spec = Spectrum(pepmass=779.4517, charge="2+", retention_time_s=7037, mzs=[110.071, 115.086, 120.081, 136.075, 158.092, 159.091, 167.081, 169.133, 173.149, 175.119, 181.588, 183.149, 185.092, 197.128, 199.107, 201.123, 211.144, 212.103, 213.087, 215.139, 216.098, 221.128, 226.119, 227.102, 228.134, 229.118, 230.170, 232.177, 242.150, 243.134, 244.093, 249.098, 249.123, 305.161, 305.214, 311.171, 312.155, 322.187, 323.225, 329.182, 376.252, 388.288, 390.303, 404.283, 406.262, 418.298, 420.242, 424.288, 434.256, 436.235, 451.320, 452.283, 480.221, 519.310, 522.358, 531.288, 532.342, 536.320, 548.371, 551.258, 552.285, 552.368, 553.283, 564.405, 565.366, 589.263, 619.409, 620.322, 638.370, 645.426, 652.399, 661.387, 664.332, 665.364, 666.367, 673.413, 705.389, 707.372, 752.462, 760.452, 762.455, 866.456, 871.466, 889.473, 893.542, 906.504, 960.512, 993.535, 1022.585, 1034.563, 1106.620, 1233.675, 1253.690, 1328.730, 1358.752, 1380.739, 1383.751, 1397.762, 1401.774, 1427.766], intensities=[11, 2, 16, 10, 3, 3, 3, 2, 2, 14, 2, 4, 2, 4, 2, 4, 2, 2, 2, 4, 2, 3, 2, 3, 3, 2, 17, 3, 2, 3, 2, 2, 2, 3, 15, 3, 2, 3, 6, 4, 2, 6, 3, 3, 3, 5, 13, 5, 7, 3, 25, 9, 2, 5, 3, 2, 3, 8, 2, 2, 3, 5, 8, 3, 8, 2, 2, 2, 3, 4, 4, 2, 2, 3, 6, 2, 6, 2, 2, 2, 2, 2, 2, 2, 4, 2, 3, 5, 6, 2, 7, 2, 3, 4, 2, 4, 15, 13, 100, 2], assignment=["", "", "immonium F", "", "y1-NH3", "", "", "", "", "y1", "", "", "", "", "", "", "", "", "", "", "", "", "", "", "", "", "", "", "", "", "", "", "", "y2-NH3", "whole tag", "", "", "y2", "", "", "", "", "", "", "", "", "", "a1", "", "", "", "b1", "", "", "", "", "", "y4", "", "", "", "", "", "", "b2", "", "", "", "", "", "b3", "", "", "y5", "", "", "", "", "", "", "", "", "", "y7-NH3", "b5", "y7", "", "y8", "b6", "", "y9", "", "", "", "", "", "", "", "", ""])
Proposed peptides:
1. [+304.2071]-FLSQLEITFR	0.99
PTMs: a TMTpro tag on the N-terminus
Formula: C67[13C]7H117N15[15N]2O19
Calculated mass: 1556.8887 Da
Error: +0.1 ppm
Share of listed intensity explained: 22%
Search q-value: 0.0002
From protein: ATP-binding cassette sub-family E member 1 (Abce1, P61222)
Taxon: Mus musculus
Measured neutral mass: 1556.889 Da

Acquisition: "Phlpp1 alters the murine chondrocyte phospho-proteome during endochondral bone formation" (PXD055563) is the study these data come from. The biological source of the sample is Mus musculus. The sample: material: chondrocytes; extract: total protein (unenriched); fraction: 07. Protein digestion was performed with trypsin. Analysis was carried out on Orbitrap Fusion Lumos.